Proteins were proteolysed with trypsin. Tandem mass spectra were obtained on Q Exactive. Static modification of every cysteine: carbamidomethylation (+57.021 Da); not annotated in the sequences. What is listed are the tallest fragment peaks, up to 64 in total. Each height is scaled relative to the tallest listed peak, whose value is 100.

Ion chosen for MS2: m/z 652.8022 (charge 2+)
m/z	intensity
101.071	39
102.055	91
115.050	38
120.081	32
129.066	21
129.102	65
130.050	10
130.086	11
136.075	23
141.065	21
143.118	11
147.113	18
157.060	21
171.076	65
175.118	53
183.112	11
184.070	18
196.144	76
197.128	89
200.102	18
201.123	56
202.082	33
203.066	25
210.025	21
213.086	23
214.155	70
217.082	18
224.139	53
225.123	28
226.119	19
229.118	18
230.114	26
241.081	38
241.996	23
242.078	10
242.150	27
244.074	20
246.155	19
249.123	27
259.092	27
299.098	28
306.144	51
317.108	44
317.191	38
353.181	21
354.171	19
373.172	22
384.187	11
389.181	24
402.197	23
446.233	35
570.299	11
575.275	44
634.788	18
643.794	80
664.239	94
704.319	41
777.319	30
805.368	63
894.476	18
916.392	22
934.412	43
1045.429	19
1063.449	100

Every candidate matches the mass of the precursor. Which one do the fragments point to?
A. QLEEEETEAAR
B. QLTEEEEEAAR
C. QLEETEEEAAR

Choice C, QLEETEEEAAR.

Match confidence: very strong
Peak identities: 101.071: a(1), 102.055: immonium E, 175.118: y(1), 214.155: a(2), 224.139: b(2)-H2O, 225.123: b(2)-NH3, 242.150: b(2), 246.155: y(2), 317.191: y(3), 353.181: b(3)-H2O, 446.233: y(4), 575.275: y(5), 643.794: p-H2O(2+), 704.319: y(6), 805.368: y(7), 916.392: y(8)-H2O, 934.412: y(8), 1045.429: y(9)-H2O, 1063.449: y(9)